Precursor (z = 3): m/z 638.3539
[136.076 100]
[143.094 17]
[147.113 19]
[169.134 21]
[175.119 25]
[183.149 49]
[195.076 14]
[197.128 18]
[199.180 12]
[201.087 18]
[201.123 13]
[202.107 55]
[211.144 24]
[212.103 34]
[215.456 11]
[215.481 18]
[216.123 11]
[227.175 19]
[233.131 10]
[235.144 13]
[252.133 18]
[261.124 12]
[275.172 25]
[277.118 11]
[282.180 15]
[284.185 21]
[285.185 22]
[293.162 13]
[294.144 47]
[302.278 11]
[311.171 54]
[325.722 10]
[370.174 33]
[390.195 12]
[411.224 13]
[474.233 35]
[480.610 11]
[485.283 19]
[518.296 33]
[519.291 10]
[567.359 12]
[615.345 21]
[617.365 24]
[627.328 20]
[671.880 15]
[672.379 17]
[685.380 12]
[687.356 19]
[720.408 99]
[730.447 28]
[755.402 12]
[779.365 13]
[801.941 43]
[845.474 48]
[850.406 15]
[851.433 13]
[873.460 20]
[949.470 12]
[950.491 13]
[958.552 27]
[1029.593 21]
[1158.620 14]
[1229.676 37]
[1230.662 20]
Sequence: NPVYPIAEALDLVKDGAK
Confidence: near certain, 99%
PTMs: none; Molecular formula: C87H141N21O27; Calculated mass: 1912.0306 Da; Explained intensity: 65%; Bonds covered: 15 of 17; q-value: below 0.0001; From protein: Large ribosomal subunit protein uL1c (Esi_0076_0092, D8LST1); Residues: 51-68; Organism: Ectocarpus siliculosus; Neutral mass: 1912.040 Da
Fragment annotation:
Imm-Y: 136.076
y1: 147.113
internal PV-CO: 169.134
internal PI-CO: 183.149
b2-NH3: 195.076
internal PV: 197.128
internal AE: 201.087
y2-NH3: 201.123
internal PI: 211.144
b2: 212.103
internal YP: 261.124
y3: 275.172
internal PIA: 282.180
b3-H2O: 293.162
b3-NH3: 294.144
b3: 311.171
y4: 390.195
internal PIAE: 411.224
b4: 474.233
y5: 518.296
y12^2+: 615.345
y6: 617.365
y13^2+: 671.880
y13^2+ M+1: 672.379
y14^2+: 720.408
y7: 730.447
b7: 755.402
y15^2+: 801.941
y8: 845.474
y9: 958.552
y10: 1029.593
y11: 1158.620
y12: 1229.676

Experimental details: Biological source: Ectocarpus siliculosus. Recorded for this sample: strain: Ec32; material: histones from isolated nuclei; extract: acid-extracted histones, SDS-PAGE gel band, protease digest. Digestion of the proteins employed trypsin. Spectra were recorded on Q Exactive HF-X using HCD fragmentation.